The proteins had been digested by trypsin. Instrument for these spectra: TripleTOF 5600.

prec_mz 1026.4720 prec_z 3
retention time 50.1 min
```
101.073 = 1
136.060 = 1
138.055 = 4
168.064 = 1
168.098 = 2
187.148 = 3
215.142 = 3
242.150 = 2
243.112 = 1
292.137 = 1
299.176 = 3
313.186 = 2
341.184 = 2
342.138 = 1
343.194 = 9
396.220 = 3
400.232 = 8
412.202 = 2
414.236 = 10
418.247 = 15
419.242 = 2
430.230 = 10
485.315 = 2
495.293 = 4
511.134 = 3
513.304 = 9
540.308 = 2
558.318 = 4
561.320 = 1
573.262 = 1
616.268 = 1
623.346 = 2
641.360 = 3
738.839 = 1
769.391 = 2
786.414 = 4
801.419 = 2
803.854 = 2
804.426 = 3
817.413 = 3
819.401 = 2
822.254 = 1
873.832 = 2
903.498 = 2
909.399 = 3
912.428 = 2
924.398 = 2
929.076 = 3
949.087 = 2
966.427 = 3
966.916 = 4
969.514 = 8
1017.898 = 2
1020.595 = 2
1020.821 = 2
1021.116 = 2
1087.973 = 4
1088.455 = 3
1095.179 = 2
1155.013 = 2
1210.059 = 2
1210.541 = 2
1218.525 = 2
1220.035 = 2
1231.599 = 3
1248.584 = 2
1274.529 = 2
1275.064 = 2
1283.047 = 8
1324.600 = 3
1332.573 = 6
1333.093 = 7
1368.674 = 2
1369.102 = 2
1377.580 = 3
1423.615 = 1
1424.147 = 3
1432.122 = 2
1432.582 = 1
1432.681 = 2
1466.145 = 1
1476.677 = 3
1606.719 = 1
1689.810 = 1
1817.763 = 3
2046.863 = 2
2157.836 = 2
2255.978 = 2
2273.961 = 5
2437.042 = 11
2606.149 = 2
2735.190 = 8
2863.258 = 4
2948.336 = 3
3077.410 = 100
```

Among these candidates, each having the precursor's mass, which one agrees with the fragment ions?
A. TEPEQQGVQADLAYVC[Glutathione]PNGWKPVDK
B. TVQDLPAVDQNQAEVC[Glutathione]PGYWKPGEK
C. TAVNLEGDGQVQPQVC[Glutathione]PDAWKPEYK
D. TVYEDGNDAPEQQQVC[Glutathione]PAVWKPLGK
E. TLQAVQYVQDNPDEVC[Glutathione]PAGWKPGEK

Answer: E (TLQAVQYVQDNPDEVC[Glutathione]PAGWKPGEK). Looking at matched b and y ions, we get 2 for A, 4 for B, 1 for C, 2 for D and 28 for E.

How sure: 90%
Fragment matches: [(187.15, "a2"), (215.14, "b2"), (313.19, "int(LQA)"), (343.19, "b3"), (396.22, "b4-18"), (414.24, "b4"), (430.23, "y4"), (495.29, "b5-18"), (513.30, "b5"), (540.31, "y5-18"), (558.32, "y5"), (623.35, "b6-18"), (641.36, "b6"), (738.84, "y11(2+)"), (786.41, "b7-18"), (801.42, "y7"), (804.43, "b7"), (903.50, "b8"), (909.40, "y14(2+)"), (966.43, "y15(2+)"), (969.51, "y9"), (1087.97, "y17(2+)"), (1274.53, "y20-17(2+)"), (1283.05, "y20(2+)"), (1324.60, "b21(2+)"), (1332.57, "y21(2+)"), (1377.58, "y10"), (1423.62, "y23-17(2+)"), (1432.12, "y23(2+)"), (1466.15, "b24(2+)"), (1476.68, "y11"), (1817.76, "y14"), (2046.86, "y16"), (2255.98, "y18-18"), (2273.96, "y18"), (2437.04, "y19"), (2735.19, "y22"), (2863.26, "y23"), (3077.41, "parent")]